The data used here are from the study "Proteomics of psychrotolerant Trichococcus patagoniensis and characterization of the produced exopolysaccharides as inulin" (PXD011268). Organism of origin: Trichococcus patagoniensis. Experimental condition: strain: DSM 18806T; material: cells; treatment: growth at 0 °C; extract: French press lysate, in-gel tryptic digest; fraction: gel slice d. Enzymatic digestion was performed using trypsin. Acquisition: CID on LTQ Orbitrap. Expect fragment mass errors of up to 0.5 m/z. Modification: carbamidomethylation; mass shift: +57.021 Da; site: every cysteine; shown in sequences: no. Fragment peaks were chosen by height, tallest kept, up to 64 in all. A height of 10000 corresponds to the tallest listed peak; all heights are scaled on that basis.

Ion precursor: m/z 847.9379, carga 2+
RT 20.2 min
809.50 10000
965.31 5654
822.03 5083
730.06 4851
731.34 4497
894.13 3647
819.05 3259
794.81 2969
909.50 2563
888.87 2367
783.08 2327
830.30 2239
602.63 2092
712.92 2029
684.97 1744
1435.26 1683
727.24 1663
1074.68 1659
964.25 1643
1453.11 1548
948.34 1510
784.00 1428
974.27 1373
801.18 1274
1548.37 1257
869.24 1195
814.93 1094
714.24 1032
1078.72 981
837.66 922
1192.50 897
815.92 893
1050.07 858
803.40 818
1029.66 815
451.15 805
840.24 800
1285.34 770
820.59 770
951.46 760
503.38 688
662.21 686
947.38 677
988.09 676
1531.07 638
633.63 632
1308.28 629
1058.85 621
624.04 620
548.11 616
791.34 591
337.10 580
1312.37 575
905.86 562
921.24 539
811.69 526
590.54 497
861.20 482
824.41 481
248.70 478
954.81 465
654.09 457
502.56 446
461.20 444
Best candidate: IQNM[+15.9949]NIAYQGQSAIK (0.99)
Share of listed intensity explained: 37%
Backbone bonds with an ion: 8 of 14
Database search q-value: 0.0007
Source protein: Iron/zinc/copper transport system ATP-binding protein (C8U37_10530, A0A2T5IMT5)
Peak labels:
965.31 y9
730.06 b6
731.34 y7
894.13 y8
783.08 b7-H2O
712.92 b6-NH3
1435.26 b13
727.24 y13^2+
964.25 b8
948.34 y9-NH3
784.00 b7-H2O iso1
801.18 b7
1548.37 b14
714.24 y7-NH3
1192.50 y11
791.34 y14^2+